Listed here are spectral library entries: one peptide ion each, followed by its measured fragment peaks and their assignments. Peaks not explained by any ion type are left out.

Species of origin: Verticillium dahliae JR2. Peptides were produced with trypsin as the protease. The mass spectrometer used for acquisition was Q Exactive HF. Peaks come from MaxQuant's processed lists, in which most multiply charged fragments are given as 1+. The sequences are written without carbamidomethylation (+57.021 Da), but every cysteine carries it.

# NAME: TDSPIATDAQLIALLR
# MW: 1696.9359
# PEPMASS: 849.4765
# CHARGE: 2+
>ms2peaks
157.097;8% <int SP-CO>, 175.119;19% <y1>, 183.149;75% <int PI-CO>, 185.092;17% <int SP>, 189.087;8% <a2>, 211.144;43% <int PI>, 217.082;23% <b2>, 280.164;13% <int SPI-H2O>
282.181;17% <int PIA>, 286.103;10% <b3-H2O>, 288.201;12% <y2>, 298.175;11% <int SPI>, 304.114;11% <b3>, 369.213;9% <int SPIA>, 383.156;10% <b4-H2O>, 401.164;13% <b4>
401.288;9% <y3>, 472.324;32% <y4>, 585.408;19% <y5>, 826.555;21% <y7>, 897.593;33% <y8>, 1012.616;44% <y9>, 1113.662;82% <y10>, 1184.698;100% <y11>
1297.780;15% <y12>, 1394.838;13% <y13>
END
Confidence: 0.99

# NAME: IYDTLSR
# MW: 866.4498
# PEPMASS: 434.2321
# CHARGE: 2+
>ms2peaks
86.097;100% <immonium L/I>, 136.076;47% <immonium Y>, 158.092;2% <y1-NH3>, 175.120;10% <y1>, 245.124;6% <y2-NH3>, 249.160;33% <a2>, 277.152;2% <b2>, 375.234;2% <y3>
476.285;20% <y4>, 573.300;3% <y5-H2O>, 591.309;34% <y5>, 754.377;10% <y6>
END
Confidence: 0.99

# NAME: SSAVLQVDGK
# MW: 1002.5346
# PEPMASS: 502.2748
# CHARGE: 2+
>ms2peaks
72.082;34% <immonium V>, 86.097;18% <immonium L/I>, 143.118;31% <int AV-CO>, 147.076;43% <a2>, 147.114;11% <y1>, 157.061;50% <b2-H2O>, 171.112;14% <int AV>, 175.071;21% <b2>
204.135;46% <y2>, 228.098;100% <b3-H2O>, 242.149;17% <int LQ>, 246.108;52% <b3>, 319.160;36% <y3>, 418.229;18% <y4>, 546.284;10% <y5>, 659.369;64% <y6>
758.435;15% <y7>, 829.476;14% <y8>
END
Confidence: 0.99